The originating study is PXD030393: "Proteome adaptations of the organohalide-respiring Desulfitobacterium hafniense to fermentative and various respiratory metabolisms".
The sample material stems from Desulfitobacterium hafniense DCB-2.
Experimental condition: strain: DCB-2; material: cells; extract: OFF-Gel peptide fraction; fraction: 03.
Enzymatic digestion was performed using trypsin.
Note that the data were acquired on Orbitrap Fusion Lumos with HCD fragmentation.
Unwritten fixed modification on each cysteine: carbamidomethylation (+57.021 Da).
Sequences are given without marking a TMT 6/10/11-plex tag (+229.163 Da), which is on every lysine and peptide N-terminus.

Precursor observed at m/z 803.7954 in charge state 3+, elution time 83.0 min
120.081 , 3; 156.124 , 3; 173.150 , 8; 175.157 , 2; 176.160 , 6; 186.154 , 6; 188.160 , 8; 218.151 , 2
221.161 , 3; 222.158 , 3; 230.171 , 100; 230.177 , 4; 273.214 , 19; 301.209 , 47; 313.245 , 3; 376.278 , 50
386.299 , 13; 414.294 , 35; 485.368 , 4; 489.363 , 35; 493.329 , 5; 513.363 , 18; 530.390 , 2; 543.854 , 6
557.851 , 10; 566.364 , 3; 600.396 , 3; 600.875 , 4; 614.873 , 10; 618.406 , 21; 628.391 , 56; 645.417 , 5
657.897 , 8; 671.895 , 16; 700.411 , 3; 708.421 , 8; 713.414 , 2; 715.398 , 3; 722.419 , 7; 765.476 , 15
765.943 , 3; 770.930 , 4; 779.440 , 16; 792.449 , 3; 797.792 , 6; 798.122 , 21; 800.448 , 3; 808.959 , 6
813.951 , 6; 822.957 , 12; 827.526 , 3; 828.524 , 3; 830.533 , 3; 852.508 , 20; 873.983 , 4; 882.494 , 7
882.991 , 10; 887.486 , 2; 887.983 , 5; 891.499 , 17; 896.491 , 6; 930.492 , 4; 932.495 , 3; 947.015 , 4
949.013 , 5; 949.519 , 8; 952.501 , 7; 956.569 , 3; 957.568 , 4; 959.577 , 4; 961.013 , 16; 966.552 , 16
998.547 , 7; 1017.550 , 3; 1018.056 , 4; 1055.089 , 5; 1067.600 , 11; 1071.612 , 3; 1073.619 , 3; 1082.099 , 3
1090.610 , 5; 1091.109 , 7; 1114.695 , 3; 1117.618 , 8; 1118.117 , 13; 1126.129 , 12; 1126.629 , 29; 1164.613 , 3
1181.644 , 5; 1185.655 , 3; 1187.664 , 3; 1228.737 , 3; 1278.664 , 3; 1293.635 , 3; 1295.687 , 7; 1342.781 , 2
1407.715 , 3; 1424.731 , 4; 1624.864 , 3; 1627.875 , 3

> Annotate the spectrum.
376.278 is y1 +K; 489.363 is y2 +I; 618.406 is y3 +E; 765.476 is y4 +F; 852.508 is y5 +S; 966.552 is y6 +N; 1067.600 is y7 +T; 1181.644 is y8 +N; 1295.687 is y9 +N; 1424.731 is y10 +E; 891.499 is y11(2+) +K; 949.013 is y12(2+) +D; 998.547 is y13(2+) +V; 1055.089 is y14(2+) +I; 301.209 is b1 +A; 414.294 is b2 +I; 513.363 is b3 +V; 628.391 is b4 +D; 493.329 is b5(2+) +K; 1114.695 is b6 +E; 557.851 is b6(2+); 1228.737 is b7 +N; 614.873 is b7(2+); 1342.781 is b8 +N; 671.895 is b8(2+); 722.419 is b9(2+) +T; 779.440 is b10(2+) +N; 822.957 is b11(2+) +S; 896.491 is b12(2+) +F; 961.013 is b13(2+) +E; 1017.550 is b14(2+) +I; 600.396 is y3-H2O; 949.519 is y6-NH3; 1164.613 is y8-NH3; 1278.664 is y9-NH3; 1407.715 is y10-NH3; 882.494 is y11-H2O(2+); 882.991 is y11-NH3(2+); 713.414 is b9-H2O(2+); 770.930 is b10-NH3(2+); 1627.875 is b11-NH3; 813.951 is b11-H2O(2+); 887.486 is b12-H2O(2+); 887.983 is b12-NH3(2+); 952.501 is b13-NH3(2+); 273.214 is a1; 386.299 is a2; 485.368 is a3; 797.792 is p-H2O(3+); 798.122 is p-NH3(3+); 715.398 is int(KENN); 120.081 is F immonium; 230.171 is intact tag; 1018.056 is b14(2+) M+1

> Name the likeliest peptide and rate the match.
  AIVDKENNTNSFEIK (99%)

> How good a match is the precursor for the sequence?
Theoretical m/z 803.7913; mass error +5.1 ppm.

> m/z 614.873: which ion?
m/z 614.873 represents b7(2+), namely the first 7 residues (AIVDKEN), charge 2+.

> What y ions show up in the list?
y1, y2, y3, y4, y5, y6, y7, y8, y9, y10, y11, y12, y13 and y14.